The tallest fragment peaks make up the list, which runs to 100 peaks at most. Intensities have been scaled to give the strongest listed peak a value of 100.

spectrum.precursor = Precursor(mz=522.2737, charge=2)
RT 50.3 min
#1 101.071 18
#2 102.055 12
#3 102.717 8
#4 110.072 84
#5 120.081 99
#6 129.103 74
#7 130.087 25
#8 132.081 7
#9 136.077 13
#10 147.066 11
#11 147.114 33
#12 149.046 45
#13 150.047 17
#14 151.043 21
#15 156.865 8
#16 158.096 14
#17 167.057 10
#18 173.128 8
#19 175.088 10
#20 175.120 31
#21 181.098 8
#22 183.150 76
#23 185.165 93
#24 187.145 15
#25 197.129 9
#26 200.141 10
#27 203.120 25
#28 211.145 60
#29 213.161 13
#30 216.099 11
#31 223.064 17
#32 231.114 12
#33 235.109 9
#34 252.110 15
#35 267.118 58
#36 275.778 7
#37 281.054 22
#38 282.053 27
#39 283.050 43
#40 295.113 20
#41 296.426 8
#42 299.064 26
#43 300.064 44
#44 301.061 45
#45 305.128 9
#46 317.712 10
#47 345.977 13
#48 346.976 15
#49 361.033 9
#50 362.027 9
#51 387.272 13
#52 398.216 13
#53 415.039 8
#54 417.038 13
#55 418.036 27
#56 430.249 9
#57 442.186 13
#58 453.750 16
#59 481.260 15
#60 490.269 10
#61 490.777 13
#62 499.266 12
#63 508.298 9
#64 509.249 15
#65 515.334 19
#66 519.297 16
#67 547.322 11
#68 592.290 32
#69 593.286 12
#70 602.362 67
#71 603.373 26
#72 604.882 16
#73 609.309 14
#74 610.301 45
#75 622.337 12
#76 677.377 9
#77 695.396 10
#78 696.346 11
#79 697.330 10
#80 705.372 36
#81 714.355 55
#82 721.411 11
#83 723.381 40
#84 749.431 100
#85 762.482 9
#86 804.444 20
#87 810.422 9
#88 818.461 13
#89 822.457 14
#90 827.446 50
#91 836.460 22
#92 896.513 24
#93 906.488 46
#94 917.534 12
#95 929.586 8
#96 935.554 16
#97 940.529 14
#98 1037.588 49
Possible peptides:
1. M[+15.9949]FFSQVLR (0.99)
Chemical formula: C48H74N12O12S; Matched intensity: 21%; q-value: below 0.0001; Source protein: Cytochrome c oxidase subunit 26, mitochondrial (COX26, Q2V2P9); Organism: Saccharomyces cerevisiae
Fragment matches: 175.120 y1; 387.272 y3; 515.334 y4; 602.362 y5; 749.431 y6; 896.513 y7; 295.113 b2; 442.186 b3; 158.096 y1-NH3; 231.114 b2-CH4SO; 267.118 a2; 101.071 Q immonium; 120.081 F immonium

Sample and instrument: Species sampled: Saccharomyces cerevisiae. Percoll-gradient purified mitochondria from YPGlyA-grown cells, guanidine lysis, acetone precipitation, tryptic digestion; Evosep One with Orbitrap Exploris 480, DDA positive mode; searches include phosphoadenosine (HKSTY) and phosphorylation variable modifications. Recorded for this sample: material: mitochondria; genotype: wild type; method: Orbitrap Exploris 480, DDA positive mode. Proteolysis: trypsin. Fragmentation by HCD.